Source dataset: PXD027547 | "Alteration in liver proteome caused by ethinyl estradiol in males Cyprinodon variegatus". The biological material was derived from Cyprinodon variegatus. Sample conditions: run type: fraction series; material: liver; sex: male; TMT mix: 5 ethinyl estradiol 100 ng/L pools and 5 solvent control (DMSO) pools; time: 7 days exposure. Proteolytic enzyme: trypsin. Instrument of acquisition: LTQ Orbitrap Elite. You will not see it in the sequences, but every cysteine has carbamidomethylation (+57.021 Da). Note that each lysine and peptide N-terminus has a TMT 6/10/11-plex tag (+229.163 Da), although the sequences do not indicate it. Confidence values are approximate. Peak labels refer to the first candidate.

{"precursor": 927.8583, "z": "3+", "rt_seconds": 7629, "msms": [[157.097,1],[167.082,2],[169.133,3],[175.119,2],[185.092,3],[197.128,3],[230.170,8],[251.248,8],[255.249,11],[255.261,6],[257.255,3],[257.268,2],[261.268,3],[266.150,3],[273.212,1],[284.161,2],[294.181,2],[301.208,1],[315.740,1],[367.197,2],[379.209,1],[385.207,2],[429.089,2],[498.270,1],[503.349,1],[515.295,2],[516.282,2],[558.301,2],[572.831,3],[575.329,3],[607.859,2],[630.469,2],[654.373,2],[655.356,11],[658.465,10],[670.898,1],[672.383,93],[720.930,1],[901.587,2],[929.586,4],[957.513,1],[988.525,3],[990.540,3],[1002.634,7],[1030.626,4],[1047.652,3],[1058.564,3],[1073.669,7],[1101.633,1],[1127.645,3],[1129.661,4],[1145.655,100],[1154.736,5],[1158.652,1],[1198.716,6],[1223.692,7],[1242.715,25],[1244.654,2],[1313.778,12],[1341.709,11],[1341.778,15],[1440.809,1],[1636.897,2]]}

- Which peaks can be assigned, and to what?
  175.119 y_1; 379.209 y_3; 575.329 y_5; 672.383 y_6; 957.513 y_9; 1058.564 y_10; 1244.654 y_12; 1341.709 y_13; 1636.897 y_16; 301.208 b_1; 658.465 b_2; 929.586 b_5; 1030.626 b_6; 1145.655 b_7; 1242.715 b_8; 1341.778 b_9; 720.930 b_10²⁺; 558.301 y_5-NH3; 655.356 y_6-NH3; 385.207 y_7-H2O²⁺; 1127.645 b_7-H2O; 273.212 a_1; 630.469 a_2; 901.587 a_5; 1002.634 a_6; 1313.778 a_9; 157.097 int. VG; 167.082 int. PS-H2O; 169.133 int. PV-CO; 185.092 int. PS; 197.128 int. PV; 266.150 int. VPS-H2O; 284.161 int. VPS; 294.181 int. PPV; 498.270 int. PPVGF; 230.170 cleaved tag

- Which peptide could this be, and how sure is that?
  AKPSSTDPVVPSVTLGDPPVGFR (firm)

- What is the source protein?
  Pyruvate carboxylase (A0A3Q2FYH2), residues 521 to 543 (shared; other genes: 1).

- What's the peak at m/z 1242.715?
  The ion b_8 gives the peak at m/z 1242.715; it corresponds to the first 8 residues (AKPSSTDP), charge 1+.

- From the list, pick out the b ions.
  b1, b2, b5, b6, b7, b8, b9 and b10.

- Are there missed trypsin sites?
  No missed cleavages.